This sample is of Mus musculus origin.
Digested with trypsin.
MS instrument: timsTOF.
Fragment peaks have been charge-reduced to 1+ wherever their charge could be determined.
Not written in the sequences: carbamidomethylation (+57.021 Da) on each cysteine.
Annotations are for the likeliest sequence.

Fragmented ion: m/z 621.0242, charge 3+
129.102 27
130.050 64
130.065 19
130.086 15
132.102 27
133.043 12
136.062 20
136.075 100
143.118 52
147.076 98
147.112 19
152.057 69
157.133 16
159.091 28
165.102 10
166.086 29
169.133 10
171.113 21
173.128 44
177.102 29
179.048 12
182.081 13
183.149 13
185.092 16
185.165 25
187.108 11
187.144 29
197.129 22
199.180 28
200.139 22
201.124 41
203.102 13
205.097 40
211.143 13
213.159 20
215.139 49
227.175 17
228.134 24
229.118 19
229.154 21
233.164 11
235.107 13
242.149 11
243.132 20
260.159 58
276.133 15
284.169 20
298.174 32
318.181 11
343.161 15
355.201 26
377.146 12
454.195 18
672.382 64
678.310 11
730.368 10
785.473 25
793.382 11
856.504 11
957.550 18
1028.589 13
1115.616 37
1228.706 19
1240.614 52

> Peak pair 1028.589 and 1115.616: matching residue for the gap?
The gap is 87.027, which matches serine (S), residue mass 87.032.

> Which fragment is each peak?
147.11: y1; 284.17: y2; 672.38: y6; 785.47: y7; 856.50: y8; 957.55: y9; 1028.59: y10; 1115.62: y11; 1228.71: y12; 205.10: b2; 318.18: b3; 129.10: y1-H2O; 130.09: y1-NH3; 177.10: a2

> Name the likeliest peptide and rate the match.
FGLTTILSATALGFLAHK
Match probability: 0.99
Could also be: none in contention

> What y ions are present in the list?
y1, y2, y6, y7, y8, y9, y10, y11 and y12.

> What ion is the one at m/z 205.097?
The ion at m/z 205.097 is b2, corresponding to the first 2 residues (FG), charge 1+.

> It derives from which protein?
Amine oxidase [flavin-containing] B (Maob, Q8BW75), residues 496 to 513.

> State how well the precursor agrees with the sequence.
-0.1 ppm, based on a calculated m/z of 621.0242.